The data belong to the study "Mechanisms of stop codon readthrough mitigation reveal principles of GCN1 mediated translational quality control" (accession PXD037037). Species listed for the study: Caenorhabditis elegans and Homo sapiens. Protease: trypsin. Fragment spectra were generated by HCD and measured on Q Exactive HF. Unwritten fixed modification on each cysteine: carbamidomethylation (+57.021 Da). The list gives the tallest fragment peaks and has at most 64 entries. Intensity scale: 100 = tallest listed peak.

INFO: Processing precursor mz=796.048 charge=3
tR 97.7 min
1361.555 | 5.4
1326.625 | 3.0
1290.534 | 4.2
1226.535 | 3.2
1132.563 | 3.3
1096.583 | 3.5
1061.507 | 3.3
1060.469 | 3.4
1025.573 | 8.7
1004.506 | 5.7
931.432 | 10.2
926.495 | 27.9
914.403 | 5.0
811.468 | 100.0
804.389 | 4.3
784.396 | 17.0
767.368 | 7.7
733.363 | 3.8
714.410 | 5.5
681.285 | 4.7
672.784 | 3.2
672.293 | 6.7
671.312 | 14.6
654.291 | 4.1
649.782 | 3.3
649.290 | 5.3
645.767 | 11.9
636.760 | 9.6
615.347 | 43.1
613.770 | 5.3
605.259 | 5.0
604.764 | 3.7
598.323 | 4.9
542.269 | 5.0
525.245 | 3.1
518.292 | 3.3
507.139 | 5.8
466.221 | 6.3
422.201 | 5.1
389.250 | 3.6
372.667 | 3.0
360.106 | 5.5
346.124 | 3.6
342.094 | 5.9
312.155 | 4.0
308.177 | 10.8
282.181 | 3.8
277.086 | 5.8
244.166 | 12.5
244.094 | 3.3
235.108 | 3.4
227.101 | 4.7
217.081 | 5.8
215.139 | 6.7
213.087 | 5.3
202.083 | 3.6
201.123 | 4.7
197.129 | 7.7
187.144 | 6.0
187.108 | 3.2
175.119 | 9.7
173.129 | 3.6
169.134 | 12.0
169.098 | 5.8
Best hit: QARGEELM(ox)EDDAVDPVPEITR, 0.99
Modifications: oxidation on M8; Chemical formula: C98H160N28O39S; Explained intensity: 77%; Bonds covered: 14 of 20; Stretches of unproven order: Q1-E5, I19-T20
Ions assigned: 169.134 -> int PV-CO, 175.119 -> y1+, 187.144 -> int IT-CO, 197.129 -> int PV, 213.087 -> int DP, 215.139 -> int IT, 227.101 -> int PE, 277.086 -> int M(ox)E, 308.177 -> y5++, 312.155 -> int VDP, 342.094 -> int EDD-H2O, 360.106 -> int EDD, 389.250 -> y3+, 466.221 -> b8++, 507.139 -> int M(ox)EDD, 518.292 -> y4+, 525.245 -> b5-NH3+, 542.269 -> b5+, 598.323 -> y5-NH3+, 615.347 -> y5+, 636.760 -> b11-H2O++, 645.767 -> b11++, 654.291 -> b6-NH3+, 671.312 -> b6+, 681.285 -> b12++, 714.410 -> y6+, 767.368 -> b7-NH3+, 784.396 -> b7+, 811.468 -> y7+, 914.403 -> b8-NH3+, 926.495 -> y8+, 931.432 -> b8+, 1025.573 -> y9+, 1060.469 -> b9+, 1226.535 -> b11-CH4SO+, 1290.534 -> b11+, 1361.555 -> b12+